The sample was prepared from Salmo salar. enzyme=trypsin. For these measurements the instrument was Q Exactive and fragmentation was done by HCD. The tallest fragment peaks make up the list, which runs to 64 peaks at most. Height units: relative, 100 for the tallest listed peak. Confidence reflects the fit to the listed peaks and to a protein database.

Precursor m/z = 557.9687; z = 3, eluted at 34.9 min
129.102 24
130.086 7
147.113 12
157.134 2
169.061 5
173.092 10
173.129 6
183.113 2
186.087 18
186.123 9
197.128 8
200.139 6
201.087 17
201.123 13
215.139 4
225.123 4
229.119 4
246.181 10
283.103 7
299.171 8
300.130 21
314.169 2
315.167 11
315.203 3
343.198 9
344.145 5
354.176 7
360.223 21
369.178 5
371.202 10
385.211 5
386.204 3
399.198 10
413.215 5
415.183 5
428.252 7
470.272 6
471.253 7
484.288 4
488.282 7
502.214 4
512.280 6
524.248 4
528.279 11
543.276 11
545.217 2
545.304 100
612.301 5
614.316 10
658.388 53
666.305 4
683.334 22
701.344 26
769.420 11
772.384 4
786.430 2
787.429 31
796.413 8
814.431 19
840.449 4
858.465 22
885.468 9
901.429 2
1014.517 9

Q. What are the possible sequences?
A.
1. AKDIDASLAELGQNVK | near certain, 99%

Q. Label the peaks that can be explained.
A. y1-H2O (129.102), y1-NH3 (130.086), y1 (147.113), internal AE-CO (173.092), internal SL-CO (173.129), b2-NH3 (183.113), internal GQ (186.087), b2 (200.139), internal AE (201.087), internal SL (201.123), internal DI (229.119), y2 (246.181), internal LGQ (299.171), internal GQN (300.130), internal LAE (314.169), b3 (315.167), y3-NH3 (343.198), internal DID (344.145), y3 (360.223), y7-H2O++ (385.211), internal GQNV (399.198), internal LGQN (413.215), internal DIDA (415.183), b4 (428.252), y4-H2O (470.272), y4-NH3 (471.253), y4 (488.282), y5-NH3 (528.279), b5 (543.276), y5 (545.304), b6 (614.316), y6 (658.388), b7-H2O (683.334), b7 (701.344), y7-H2O (769.420), y7 (787.429), b8-H2O (796.413), b8 (814.431), y8-H2O (840.449), y8 (858.465), b9 (885.468), b10 (1014.517)

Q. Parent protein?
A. LOW QUALITY PROTEIN: mucin-2 (LOC106592222, A0ABM3CDV4), residues 1423 to 1438 (not unique: other genes encoding it, 1).